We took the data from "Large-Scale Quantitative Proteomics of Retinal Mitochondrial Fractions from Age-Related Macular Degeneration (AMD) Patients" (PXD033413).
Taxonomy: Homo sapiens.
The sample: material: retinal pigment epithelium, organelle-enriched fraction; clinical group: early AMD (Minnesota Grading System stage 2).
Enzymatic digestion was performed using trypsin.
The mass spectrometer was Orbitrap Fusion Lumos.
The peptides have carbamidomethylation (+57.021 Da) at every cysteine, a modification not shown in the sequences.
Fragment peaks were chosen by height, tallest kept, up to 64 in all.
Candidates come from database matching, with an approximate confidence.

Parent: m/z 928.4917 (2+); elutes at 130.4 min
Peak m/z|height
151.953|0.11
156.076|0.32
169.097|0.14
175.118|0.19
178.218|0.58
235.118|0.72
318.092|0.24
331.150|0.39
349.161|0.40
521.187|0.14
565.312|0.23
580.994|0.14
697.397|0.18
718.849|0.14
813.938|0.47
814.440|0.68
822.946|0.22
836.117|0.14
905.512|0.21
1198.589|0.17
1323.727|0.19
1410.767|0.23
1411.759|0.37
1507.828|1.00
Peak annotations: [(175.12, "y1 +R"), (565.31, "y5"), (905.51, "y8 +NLI"), (1323.73, "y12"), (1410.77, "y13 +S"), (1507.83, "y14 +P"), (822.95, "y15^2 +H"), (349.16, "b3 +NPH"), (813.94, "y15-H2O^2"), (814.44, "y15-NH3^2"), (331.15, "b3-H2O"), (235.12, "internal PH"), (1411.76, "y13 M+1")]
Assignment: NPHPSSAFLNLIGFVSR
Match confidence: probable
Modifications: none | Formula: C85H130N24O23 | Monoisotopic mass: 1854.9741 Da | Cleavages seen: 7 of 16 | Source protein: Biliverdin reductase A (BLVRA, P53004) | Position in protein: 29-45 | Order not fixed by the main ion series: N1-P2, S6-L9, N10-I12, G13-S16